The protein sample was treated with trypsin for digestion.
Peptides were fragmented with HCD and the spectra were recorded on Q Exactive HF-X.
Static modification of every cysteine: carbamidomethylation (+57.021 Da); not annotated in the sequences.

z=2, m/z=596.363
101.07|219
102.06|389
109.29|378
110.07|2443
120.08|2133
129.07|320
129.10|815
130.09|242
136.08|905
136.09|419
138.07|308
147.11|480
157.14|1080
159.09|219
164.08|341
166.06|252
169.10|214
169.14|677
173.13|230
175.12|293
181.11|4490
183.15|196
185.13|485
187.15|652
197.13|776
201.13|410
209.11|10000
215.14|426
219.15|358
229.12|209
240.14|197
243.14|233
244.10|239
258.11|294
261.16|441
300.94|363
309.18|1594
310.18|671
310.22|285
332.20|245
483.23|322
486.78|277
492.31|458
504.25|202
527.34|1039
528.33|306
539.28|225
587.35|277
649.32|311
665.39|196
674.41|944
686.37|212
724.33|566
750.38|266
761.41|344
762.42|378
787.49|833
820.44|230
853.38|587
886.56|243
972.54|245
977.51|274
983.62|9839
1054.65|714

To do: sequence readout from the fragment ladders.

A neutral mass of 1190.711 Da follows from the precursor at m/z 596.363 with charge 2+.

Take water plus a proton (19.018) as the start and read the y series from the C-terminus:
y1 175.12: +156.10 = R
y(n) 527.34: +352.22 = a gap of unknown composition
y(n) 674.41: +147.07 = F
y(n) 787.49: +113.08 = L/I
y(n) 886.56: +99.07 = V
y(n) 983.62: +97.06 = P
y(n) 1054.65: +71.03 = A
Intact peptide (MH+) less the final y ion: 137.07 = H

b ions in order from the N-terminus, measured from a proton (1.007):
b2 209.11: +208.10 = a gap consistent with A + H
b(n) 665.39: +456.28 = a gap of unknown composition

Reading, N- to C-terminus: HAPVLF<352.22>R (unresolved stretches are given as masses). Any L could be I.

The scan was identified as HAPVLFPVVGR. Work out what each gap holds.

- PVVG: calculated 352.211, observed 352.22
Peptide mass: 1190.692 Da (calculated).

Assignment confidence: 99%
Fragment ions: H immonium at 110.07, F immonium at 120.08, internal AP at 169.10, internal PV-CO at 169.14, y1 at 175.12, a2 at 181.11, internal PV at 197.13, b2 at 209.11, internal PVL at 310.22, y9++ at 492.31, y5 at 527.34, prec-H2O++ at 587.35, b6 at 665.39, y6 at 674.41, y7 at 787.49, y8 at 886.56, y9 at 983.62, y10 at 1054.65